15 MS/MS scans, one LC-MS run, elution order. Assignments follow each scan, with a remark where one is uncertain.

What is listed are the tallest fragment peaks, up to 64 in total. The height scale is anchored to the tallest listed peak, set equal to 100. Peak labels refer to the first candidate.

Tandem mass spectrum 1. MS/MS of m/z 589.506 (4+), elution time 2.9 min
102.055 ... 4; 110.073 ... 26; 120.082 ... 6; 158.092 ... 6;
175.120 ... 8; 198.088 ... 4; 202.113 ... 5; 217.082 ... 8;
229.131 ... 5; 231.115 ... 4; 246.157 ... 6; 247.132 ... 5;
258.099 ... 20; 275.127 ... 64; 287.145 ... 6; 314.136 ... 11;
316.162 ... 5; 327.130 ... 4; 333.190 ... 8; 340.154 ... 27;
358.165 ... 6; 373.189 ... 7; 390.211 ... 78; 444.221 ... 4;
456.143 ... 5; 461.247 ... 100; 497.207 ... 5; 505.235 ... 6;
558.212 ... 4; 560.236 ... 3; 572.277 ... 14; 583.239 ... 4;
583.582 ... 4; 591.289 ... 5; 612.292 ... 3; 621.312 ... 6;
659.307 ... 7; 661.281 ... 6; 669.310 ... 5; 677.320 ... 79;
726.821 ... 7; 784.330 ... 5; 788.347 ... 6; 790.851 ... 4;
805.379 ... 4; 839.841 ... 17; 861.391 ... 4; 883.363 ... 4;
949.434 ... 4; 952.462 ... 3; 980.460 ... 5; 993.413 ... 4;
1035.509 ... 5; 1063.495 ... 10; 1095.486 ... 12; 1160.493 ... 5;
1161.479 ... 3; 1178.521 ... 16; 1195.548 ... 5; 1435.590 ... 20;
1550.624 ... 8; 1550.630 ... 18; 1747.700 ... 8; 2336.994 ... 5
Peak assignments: 102.06 immonium E | 110.07 immonium H | 120.08 immonium F | 158.09 y1-NH3 | 175.12 y1 | 217.08 internal SE | 229.13 y2-NH3 | 246.16 y2 | 247.13 a2 | 275.13 b2 | 316.16 y3-NH3 | 333.19 y3 | 358.17 b3-H3PO4 | 373.19 y4-NH3 | 390.21 y4 | 444.22 y5-NH3 | 456.14 b3 | 461.25 y5 | 497.21 b7++ | 505.24 b4-H3PO4 | 558.21 internal PSSGND | 560.24 b14+++ | 572.28 y6-H2O | 612.29 b11-H3PO4++ | 659.31 y7-H2O | 661.28 b11++ | 669.31 b12-H3PO4++ | 677.32 y7 | 726.82 b13-H3PO4++ | 788.35 y8-NH3 | 790.85 b14-H3PO4++ | 805.38 y8 | 839.84 b14++ | 883.36 b15++ | 993.41 b7 | 1160.49 b9-NH3 | 1161.48 y12-NH3 | 1178.52 y12 | 1435.59 b12 | 1550.62 b13 | 1747.70 b15-H2O
Top hit: HHT[Phospho]FSFRPSSGNDQSEAGSAR 75%; alternatively HHTFS[Phospho]FRPSSGNDQSEAGSAR 15%

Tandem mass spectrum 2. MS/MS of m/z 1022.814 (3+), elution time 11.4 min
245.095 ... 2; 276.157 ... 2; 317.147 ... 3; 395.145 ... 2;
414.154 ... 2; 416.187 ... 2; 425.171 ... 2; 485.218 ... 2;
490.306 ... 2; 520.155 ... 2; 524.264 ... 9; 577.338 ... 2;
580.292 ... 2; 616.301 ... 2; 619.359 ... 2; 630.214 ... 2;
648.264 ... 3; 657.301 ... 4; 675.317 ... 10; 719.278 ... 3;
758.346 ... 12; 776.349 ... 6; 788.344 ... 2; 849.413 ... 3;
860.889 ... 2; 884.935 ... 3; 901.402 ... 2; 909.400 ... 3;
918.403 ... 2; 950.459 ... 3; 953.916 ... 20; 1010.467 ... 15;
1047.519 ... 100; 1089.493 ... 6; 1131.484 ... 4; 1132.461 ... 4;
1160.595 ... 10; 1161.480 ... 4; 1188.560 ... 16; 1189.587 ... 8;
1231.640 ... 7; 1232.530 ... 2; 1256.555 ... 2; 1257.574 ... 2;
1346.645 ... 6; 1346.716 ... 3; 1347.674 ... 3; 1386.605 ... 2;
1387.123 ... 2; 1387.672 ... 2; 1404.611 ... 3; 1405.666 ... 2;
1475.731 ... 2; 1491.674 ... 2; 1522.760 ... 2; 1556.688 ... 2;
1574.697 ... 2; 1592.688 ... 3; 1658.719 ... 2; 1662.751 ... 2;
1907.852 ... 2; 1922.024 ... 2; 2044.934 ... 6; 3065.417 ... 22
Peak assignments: 276.16 y2 | 317.15 internal STQ | 490.31 y4 | 524.26 y9++ | 577.34 b6-H3PO4 | 616.30 y11++ | 657.30 b6-H2O | 675.32 b6 | 758.35 b7-H2O | 776.35 b7 | 849.41 y7 | 950.46 y8 | 1047.52 y9 | 1089.49 b10 | 1160.60 y10 | 1188.56 b11 | 1231.64 y11 | 1257.57 b12-H2O | 1346.65 y12 | 1386.61 b13-H2O | 1404.61 b13 | 1491.67 b14 | 1574.70 b15-H2O | 1592.69 b15 | 1662.75 y15
Top hit: LPS[Phospho]PSLTPSEVSESTQDALPTETETLEK 90%; alternatively LPSPS[Phospho]LTPSEVSESTQDALPTETETLEK 10%

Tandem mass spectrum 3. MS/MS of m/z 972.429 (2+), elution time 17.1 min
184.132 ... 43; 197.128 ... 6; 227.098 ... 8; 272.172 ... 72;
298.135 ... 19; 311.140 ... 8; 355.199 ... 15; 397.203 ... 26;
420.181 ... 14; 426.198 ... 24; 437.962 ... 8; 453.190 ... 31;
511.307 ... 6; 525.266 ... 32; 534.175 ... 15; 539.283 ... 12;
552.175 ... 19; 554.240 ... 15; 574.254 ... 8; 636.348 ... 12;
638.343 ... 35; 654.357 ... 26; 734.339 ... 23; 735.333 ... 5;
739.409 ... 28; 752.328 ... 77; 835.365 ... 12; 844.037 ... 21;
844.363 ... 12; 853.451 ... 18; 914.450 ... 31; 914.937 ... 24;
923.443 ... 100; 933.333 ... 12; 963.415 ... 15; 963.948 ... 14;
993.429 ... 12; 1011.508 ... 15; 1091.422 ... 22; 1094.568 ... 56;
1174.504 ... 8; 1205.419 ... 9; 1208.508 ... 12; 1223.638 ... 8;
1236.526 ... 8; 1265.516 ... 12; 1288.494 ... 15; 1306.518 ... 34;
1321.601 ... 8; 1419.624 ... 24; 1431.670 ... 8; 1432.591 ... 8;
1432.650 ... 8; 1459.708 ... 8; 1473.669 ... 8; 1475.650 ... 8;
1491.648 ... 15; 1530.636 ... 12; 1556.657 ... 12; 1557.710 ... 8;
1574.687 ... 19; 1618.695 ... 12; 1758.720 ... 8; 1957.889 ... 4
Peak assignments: 197.13 b2 | 227.10 internal PE | 272.17 y2 | 298.14 internal PEA | 355.20 y3-H3PO4 | 397.20 b4 | 426.20 internal PEAQ | 453.19 y3 | 525.27 b5 | 539.28 internal PEAQI | 554.24 y4 | 638.34 b6 | 654.36 y6-H3PO4 | 734.34 y6-H2O | 735.33 y6-NH3 | 739.41 b7 | 752.33 y6 | 835.37 y7-H3PO4 | 853.45 b8 | 923.44 precursor-H3PO4++ | 933.33 y7 | 963.42 precursor-H2O++ | 963.95 precursor-NH3++ | 993.43 y9-H3PO4 | 1011.51 b10 | 1091.42 y9 | 1094.57 b11-H3PO4 | 1174.50 b11-H2O | 1205.42 y10 | 1208.51 y11-H3PO4 | 1288.49 y11-H2O | 1306.52 y11 | 1321.60 y12-H3PO4 | 1419.62 y12 | 1473.67 b14-H2O | 1491.65 b14 | 1530.64 y13-NH3 | 1574.69 b15-H3PO4 | 1618.70 y14
Top hit: VPEAQITNSAT[Phospho]PTTT[Phospho]PR 95%

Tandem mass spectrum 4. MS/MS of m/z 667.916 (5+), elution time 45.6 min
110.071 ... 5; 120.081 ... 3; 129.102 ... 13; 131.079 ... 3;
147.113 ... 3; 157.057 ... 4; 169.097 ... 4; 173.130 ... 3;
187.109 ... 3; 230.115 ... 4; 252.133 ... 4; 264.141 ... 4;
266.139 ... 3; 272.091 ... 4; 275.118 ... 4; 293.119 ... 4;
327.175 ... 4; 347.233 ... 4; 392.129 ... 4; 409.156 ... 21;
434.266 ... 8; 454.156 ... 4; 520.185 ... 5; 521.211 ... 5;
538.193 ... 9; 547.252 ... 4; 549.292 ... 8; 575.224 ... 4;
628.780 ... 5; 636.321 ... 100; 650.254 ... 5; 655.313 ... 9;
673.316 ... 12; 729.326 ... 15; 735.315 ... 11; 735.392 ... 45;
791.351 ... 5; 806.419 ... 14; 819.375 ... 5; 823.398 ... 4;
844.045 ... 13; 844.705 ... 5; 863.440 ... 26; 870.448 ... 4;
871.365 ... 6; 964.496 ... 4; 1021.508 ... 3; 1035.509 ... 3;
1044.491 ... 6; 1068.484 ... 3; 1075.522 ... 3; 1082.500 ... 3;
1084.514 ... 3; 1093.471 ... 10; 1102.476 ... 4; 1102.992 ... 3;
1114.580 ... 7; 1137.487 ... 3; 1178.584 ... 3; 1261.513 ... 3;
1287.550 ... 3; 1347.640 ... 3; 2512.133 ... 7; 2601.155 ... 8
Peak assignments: 110.07 immonium H | 120.08 immonium F | 129.10 y1-H2O | 147.11 y1 | 169.10 internal PA | 187.11 internal VS | 230.12 internal ATG | 266.14 y5-H2O++ | 327.18 b3-H2O | 347.23 y3 | 434.27 y4 | 547.25 b11++ | 549.29 y5 | 636.32 y6 | 673.32 b7-H2O | 735.32 b20+++ | 735.39 y7 | 791.35 b22+++ | 806.42 y8 | 844.05 b24+++ | 863.44 y9 | 964.50 y10 | 1035.51 y11 | 1044.49 y20-H2O++ | 1075.52 b11-H2O | 1093.47 b20-H2O++ | 1102.48 b20++ | 1102.99 b20++ iso1 | 1114.58 y12-H2O | 1287.55 b13 | 2512.13 b24-H2O | 2601.16 b25
Top hit: KTDGSTTPAYAHGQHHSIFS[Phospho]PATGAVSDSSLK 65%; alternatively KTDGSTTPAYAHGQHHS[Phospho]IFSPATGAVSDSSLK 15%; alternatively KTDGSTT[Phospho]PAYAHGQHHSIFSPATGAVSDSSLK 5%; alternatively another sequence or form 15%

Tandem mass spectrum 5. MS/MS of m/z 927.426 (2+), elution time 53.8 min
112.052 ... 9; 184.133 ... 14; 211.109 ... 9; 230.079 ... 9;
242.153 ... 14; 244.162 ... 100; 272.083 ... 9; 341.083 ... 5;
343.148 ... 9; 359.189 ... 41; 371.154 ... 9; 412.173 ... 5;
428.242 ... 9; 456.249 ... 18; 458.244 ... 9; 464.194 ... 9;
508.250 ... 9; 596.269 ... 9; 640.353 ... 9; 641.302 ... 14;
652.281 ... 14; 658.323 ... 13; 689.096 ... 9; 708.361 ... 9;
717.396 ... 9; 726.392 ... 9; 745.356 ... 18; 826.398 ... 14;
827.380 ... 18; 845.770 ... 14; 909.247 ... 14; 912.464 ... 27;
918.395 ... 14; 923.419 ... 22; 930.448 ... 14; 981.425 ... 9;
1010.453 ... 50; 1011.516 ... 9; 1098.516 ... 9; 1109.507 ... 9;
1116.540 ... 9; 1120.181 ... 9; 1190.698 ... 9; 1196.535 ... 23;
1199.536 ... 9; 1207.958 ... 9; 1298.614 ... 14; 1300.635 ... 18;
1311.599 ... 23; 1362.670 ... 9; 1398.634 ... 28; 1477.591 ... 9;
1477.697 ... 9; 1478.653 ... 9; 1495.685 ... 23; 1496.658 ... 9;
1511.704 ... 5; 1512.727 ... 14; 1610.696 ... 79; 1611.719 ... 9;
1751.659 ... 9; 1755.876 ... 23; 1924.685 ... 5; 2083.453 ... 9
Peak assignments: 211.11 b2-H2O | 230.08 internal DN | 244.16 y2 | 343.15 b3 | 359.19 y3 | 456.25 b4 | 458.24 y4 | 640.35 y6-H3PO4 | 641.30 b6-NH3 | 658.32 b6 | 745.36 b7 | 826.40 b8-H2O | 827.38 b8-NH3 | 912.46 y9-H3PO4 | 918.40 precursor-H2O++ | 923.42 y8 | 1010.45 y9 | 1011.52 y10-H3PO4 | 1098.52 b11-H2O | 1109.51 y10 | 1116.54 b11 | 1196.54 y11 | 1199.54 b12-H3PO4 | 1298.61 b13-H3PO4 | 1300.64 y13-H3PO4 | 1311.60 y12 | 1398.63 y13 | 1477.70 b14-H2O | 1478.65 b14-NH3 | 1495.69 b14 | 1511.70 y14 | 1512.73 b15-H3PO4 | 1610.70 b15 | 1611.72 b15 iso1
Top hit: LDNLSDSVSGQT[Phospho]VVDPK 98%

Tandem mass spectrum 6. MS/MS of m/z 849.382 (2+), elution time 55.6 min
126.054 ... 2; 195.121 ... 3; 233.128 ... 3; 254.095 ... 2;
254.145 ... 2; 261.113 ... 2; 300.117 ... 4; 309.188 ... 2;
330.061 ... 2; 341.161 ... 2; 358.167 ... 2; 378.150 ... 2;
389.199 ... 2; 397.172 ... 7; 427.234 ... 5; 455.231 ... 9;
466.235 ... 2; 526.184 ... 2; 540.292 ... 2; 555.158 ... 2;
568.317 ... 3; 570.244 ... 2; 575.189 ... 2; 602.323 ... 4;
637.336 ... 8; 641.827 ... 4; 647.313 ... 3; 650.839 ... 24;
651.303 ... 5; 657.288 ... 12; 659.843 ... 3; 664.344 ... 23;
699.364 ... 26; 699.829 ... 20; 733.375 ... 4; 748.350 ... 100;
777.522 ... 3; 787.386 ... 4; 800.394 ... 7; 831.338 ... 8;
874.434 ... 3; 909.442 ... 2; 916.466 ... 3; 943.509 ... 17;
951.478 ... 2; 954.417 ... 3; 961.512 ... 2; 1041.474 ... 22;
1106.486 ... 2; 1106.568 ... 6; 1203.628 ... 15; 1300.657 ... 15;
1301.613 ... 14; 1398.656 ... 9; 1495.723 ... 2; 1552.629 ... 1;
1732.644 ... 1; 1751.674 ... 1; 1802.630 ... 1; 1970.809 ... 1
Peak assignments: 300.12 b3 | 397.17 b4 | 455.23 internal PPPY | 466.24 y3 | 568.32 internal PPYPI | 602.32 y10-H3PO4++ | 647.31 y5-NH3 | 650.84 y11-H3PO4++ | 651.30 y10++ | 657.29 b6 | 664.34 y5 | 699.36 y12-H3PO4++ | 699.83 y11++ | 733.38 y6-H3PO4 | 748.35 y12++ | 800.39 precursor-H3PO4++ | 831.34 y6 | 943.51 y8-H3PO4 | 1041.47 y8 | 1106.57 y9-H3PO4 | 1203.63 y10-H3PO4 | 1300.66 y11-H3PO4 | 1301.61 y10 | 1398.66 y11 | 1495.72 y12
Top hit: SDPPPYPIS[Phospho]PTYQR 99%

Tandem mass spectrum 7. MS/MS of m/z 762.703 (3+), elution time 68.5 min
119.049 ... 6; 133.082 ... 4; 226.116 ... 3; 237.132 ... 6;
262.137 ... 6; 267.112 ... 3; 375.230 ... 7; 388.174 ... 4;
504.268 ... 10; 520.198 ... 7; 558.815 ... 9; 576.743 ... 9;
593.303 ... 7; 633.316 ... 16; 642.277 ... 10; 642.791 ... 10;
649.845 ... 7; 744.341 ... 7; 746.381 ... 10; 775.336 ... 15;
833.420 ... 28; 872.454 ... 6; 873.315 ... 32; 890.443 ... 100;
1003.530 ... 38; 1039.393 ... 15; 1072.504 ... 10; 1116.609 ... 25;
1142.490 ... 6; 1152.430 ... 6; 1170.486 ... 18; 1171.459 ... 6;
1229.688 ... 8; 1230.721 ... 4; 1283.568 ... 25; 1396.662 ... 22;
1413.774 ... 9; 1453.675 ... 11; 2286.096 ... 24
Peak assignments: 237.13 b2 | 262.14 y2 | 267.11 internal HE | 375.23 y3 | 388.17 b7-H3PO4++ | 504.27 y4 | 520.20 b9-H2O++ | 558.82 y10++ | 576.74 b10-H2O++ | 593.30 b11-H3PO4++ | 633.32 y5 | 642.28 b11++ | 649.85 b12-H3PO4++ | 746.38 y6 | 775.34 b7-H3PO4 | 833.42 y7 | 872.45 y8-H2O | 873.32 b7 | 890.44 y8 | 1003.53 y9 | 1039.39 b9-H2O | 1072.50 b10-H3PO4 | 1116.61 y10 | 1142.49 a10 | 1152.43 b10-H2O | 1170.49 b10 | 1229.69 y11 | 1283.57 b11 | 1396.66 b12 | 1413.77 y13 | 1453.68 b13 | 2286.10 precursor
Top hit: VHEES[Phospho]PNPSLLLGSLEELDK 99%

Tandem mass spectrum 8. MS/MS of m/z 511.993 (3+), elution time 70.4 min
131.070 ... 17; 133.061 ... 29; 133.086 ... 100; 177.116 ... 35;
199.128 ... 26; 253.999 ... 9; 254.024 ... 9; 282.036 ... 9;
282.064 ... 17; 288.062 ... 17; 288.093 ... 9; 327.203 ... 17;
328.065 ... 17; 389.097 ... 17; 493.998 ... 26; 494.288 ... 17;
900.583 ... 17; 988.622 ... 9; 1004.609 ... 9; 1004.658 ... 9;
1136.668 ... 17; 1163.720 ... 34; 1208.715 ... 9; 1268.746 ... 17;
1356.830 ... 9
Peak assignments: nothing assigned
Top hit: no reliable match

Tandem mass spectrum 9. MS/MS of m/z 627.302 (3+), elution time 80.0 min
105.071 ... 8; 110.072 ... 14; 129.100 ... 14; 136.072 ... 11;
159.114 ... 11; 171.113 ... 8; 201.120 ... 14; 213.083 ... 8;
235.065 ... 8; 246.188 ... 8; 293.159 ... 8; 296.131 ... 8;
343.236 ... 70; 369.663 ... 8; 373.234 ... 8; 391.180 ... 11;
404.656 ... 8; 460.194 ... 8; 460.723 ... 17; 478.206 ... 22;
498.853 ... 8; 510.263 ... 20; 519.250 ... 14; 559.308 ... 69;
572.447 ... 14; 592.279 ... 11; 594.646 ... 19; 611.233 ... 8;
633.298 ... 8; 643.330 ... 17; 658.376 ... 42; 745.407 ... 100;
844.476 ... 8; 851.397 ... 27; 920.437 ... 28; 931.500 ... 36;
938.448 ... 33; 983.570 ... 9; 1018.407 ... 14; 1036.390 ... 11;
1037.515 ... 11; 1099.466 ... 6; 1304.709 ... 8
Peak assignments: 110.07 immonium H | 129.10 y1-H2O | 201.12 internal LS | 213.08 internal DP | 343.24 y3 | 369.66 b7-H3PO4++ | 478.21 b5-H3PO4 | 510.26 y14+++ | 559.31 y5 | 658.38 y6 | 745.41 y7 | 844.48 y8 | 851.40 b8-H3PO4 | 931.50 y9 | 1018.41 b9-H2O | 1304.71 y12
Top hit: S[Phospho]PSSHPYLSVSVTDPVK 90%; alternatively SPS[Phospho]SHPYLSVSVTDPVK 5%

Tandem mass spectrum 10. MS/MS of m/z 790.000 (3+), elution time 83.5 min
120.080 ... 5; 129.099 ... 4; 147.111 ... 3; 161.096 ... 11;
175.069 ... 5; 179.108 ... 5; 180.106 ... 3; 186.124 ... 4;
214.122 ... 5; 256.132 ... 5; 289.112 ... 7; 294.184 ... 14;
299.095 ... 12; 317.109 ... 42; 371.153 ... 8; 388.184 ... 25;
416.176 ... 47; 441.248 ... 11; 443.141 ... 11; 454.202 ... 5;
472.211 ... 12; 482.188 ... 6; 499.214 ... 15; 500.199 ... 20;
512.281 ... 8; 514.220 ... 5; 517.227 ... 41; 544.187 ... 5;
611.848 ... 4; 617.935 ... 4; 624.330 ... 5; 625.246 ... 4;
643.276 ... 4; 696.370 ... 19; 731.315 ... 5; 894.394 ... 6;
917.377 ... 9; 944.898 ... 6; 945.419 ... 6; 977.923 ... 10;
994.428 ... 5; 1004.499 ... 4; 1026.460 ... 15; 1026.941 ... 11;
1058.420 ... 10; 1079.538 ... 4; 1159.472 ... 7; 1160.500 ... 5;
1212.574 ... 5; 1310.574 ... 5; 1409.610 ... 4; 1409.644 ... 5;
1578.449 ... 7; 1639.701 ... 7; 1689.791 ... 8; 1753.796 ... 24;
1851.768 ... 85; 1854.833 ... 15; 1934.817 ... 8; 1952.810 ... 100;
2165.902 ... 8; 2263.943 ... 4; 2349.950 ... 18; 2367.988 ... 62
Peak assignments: 120.08 immonium F | 129.10 y1-H2O | 147.11 y1 | 175.07 a2 | 186.12 internal NV-CO | 214.12 internal NV | 256.13 internal PSA | 289.11 a3 | 294.18 y2 | 299.10 b3-H2O | 317.11 b3 | 388.18 a4 | 416.18 b4 | 441.25 y3 | 443.14 internal PDDD | 499.21 b5-H2O | 500.20 b5-NH3 | 512.28 y4 | 517.23 b5 | 696.37 y6 | 917.38 y16-H2O++ | 1026.46 y18++ | 1058.42 b10 | 1212.57 y11-H3PO4 | 1310.57 y11 | 1409.64 y12 | 1639.70 y14 | 1753.80 y16-H3PO4 | 1851.77 y16 | 1854.83 y17-H3PO4 | 1934.82 y17-H2O | 1952.81 y17 | 2165.90 y19 | 2367.99 precursor
Top hit: DSNVTPDDDVSGM[Oxidation]RS[Phospho]PSAFFK 90%; alternatively DSNVTPDDDVS[Phospho]GM[Oxidation]RSPSAFFK 10%

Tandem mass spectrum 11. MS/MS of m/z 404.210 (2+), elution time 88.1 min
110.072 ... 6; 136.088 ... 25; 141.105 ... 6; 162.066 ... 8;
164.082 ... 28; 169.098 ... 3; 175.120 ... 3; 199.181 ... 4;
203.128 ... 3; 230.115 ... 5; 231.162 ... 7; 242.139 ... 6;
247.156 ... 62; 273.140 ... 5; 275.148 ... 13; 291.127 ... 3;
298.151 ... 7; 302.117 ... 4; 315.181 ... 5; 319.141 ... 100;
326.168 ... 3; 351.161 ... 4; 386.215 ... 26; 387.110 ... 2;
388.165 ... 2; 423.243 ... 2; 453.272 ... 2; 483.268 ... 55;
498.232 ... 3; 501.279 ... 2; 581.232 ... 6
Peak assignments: nothing assigned
Top hit: no confident match

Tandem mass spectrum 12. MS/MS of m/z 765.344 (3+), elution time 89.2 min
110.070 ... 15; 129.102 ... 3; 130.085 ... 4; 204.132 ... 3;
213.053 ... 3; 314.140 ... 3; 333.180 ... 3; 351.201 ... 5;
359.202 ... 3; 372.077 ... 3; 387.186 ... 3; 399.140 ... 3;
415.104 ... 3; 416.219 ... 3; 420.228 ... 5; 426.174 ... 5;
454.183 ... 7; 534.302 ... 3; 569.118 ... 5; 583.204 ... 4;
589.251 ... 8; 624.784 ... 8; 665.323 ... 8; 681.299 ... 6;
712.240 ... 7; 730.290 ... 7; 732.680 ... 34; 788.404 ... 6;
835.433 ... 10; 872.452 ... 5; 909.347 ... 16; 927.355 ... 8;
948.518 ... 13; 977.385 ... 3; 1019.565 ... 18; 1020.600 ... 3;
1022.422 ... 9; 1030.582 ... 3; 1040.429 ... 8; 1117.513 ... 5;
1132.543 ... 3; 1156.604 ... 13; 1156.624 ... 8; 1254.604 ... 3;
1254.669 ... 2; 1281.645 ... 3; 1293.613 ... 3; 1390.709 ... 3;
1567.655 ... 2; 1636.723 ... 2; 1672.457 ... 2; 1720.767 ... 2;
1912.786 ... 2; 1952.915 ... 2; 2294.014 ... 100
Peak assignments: 110.07 immonium H | 129.10 y1-H2O | 130.09 y1-NH3 | 204.13 y2 | 213.05 b2-NH3 | 351.20 y3 | 416.22 internal LSQS | 420.23 y4-H3PO4 | 426.17 a4 | 454.18 b4 | 583.20 b5 | 589.25 b10++ | 624.78 b11++ | 681.30 b12++ | 712.24 b6 | 732.68 precursor-H3PO4+++ | 835.43 y8-H3PO4 | 909.35 b8-H2O | 927.36 b8 | 948.52 y9-H3PO4 | 1019.57 y10-H3PO4 | 1022.42 b9-H2O | 1040.43 b9 | 1117.51 y10 | 1156.60 y11-H3PO4 | 1254.60 y11 | 2294.01 precursor
Top hit: NDSHEENTIHALSQSIS[Phospho]FGK 75%; alternatively NDSHEENTIHALSQS[Phospho]ISFGK 15%; alternatively NDSHEENTIHALS[Phospho]QSISFGK 10%

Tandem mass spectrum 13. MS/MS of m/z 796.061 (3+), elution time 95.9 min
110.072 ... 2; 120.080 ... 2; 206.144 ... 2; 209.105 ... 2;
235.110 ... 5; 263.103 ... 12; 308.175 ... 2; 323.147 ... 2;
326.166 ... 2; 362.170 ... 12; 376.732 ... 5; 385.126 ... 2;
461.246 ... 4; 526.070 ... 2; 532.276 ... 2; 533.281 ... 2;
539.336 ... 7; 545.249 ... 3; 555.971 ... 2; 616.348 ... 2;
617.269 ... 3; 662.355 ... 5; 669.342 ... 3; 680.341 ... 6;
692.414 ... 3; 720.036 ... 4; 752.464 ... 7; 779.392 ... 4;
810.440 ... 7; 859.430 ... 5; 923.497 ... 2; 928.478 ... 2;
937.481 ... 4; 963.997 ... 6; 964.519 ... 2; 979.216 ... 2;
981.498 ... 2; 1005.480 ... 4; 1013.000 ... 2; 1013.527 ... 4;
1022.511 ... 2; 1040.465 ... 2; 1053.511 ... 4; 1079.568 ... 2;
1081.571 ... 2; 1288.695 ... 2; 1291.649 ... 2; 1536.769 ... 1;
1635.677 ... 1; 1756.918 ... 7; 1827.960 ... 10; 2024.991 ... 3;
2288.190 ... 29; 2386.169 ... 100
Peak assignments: 110.07 immonium H | 120.08 immonium F | 235.11 a2 | 263.10 b2 | 308.18 internal VAH | 323.15 internal AHN | 326.17 b6-H2O++ | 362.17 b3 | 376.73 y7++ | 461.25 b4 | 532.28 b5 | 533.28 y10-NH3++ | 539.34 y5 | 662.36 y13++ | 669.34 b6 | 752.46 y7 | 810.44 y16-H3PO4++ | 859.43 y16++ | 937.48 y9-NH3 | 964.00 y19-H3PO4++ | 1013.00 y19++ | 1013.53 y20-H3PO4++ | 1022.51 b19++ | 1053.51 y20-H2O++ | 1536.77 b15-H3PO4 | 1756.92 y17-H3PO4 | 1827.96 y18-H3PO4 | 2024.99 y19 | 2386.17 precursor
Top hit: DFVVAHNLS[Phospho]GALQSDGRPVAPR 85%; alternatively another sequence or form 15%

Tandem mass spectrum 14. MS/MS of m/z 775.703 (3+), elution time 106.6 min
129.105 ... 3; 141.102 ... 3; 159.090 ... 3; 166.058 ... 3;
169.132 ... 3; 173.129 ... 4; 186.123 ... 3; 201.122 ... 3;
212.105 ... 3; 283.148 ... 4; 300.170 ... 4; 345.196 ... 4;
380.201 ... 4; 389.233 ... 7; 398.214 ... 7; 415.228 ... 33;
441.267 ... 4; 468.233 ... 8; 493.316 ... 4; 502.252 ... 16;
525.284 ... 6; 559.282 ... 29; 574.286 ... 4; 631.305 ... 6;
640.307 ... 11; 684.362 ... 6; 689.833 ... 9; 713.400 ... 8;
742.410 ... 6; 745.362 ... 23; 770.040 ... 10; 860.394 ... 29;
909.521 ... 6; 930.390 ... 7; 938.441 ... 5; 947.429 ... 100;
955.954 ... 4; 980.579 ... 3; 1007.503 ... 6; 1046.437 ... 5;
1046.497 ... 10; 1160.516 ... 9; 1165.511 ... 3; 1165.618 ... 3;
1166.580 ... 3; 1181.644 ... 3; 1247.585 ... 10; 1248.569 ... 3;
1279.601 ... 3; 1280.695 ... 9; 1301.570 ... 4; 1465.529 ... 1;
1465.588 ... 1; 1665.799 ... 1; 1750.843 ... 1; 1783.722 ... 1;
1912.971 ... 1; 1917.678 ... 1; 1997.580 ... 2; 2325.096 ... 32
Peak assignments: 129.11 y1-H2O | 159.09 immonium W | 173.13 a2 | 186.12 y2-H2O | 201.12 b2 | 212.11 internal PN | 300.17 y3-H2O | 398.21 y4-NH3 | 415.23 y4 | 502.25 y5 | 559.28 y6 | 574.29 b11-H2O++ | 631.31 b12-H2O++ | 640.31 b12++ | 684.36 b14-H3PO4++ | 689.83 b13++ | 713.40 b7-H3PO4 | 745.36 y7 | 770.04 precursor-NH3+++ | 860.39 y8 | 909.52 b9-H3PO4 | 930.39 y9-NH3 | 947.43 y9 | 955.95 b18++ | 980.58 b10-H3PO4 | 1007.50 b9 | 1046.50 y10 | 1160.52 y11 | 1181.64 b12-H3PO4 | 1247.59 y12 | 1248.57 y12 iso1 | 1279.60 b12 | 1280.70 b13-H3PO4 | 1301.57 y13-NH3 | 1665.80 y17-NH3 | 2325.10 precursor
Top hit: SLS[Phospho]FKPAPVASNVSDWGSPNGK 85%; alternatively S[Phospho]LSFKPAPVASNVSDWGSPNGK 15%

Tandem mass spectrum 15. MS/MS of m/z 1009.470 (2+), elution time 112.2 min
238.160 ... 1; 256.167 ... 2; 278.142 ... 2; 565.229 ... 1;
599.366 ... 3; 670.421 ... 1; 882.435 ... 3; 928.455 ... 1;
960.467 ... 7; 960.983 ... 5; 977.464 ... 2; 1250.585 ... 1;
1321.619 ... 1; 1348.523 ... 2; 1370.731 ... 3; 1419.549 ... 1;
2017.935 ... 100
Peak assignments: 599.37 y5 | 670.42 y6 | 960.47 precursor-H3PO4++ | 960.98 precursor-H3PO4++ iso1 | 977.46 precursor-CH4SO++ | 1250.59 b11-H3PO4 | 1321.62 b12-H3PO4 | 1348.52 b11 | 1370.73 y12 | 1419.55 b12 | 2017.94 precursor
Top hit: S[Phospho]M[Oxidation]SFVGTHEYLAPEIIK 40%; alternatively SM[Oxidation]S[Phospho]FVGTHEYLAPEIIK 20%; alternatively another sequence or form 40%

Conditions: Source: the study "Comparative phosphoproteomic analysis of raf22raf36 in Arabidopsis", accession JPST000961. This sample is of Arabidopsis thaliana origin. The study examines how the Raf-like kinases Raf36 and Raf22, which act downstream of SnRK2 kinases, shape abscisic acid (ABA) signalling in Arabidopsis. Phosphoproteomes of wild-type and raf22raf36-1 double mutant plants were compared to find proteins phosphorylated downstream of these kinases. The sample was digested using trypsin. These spectra were measured on TripleTOF 5600.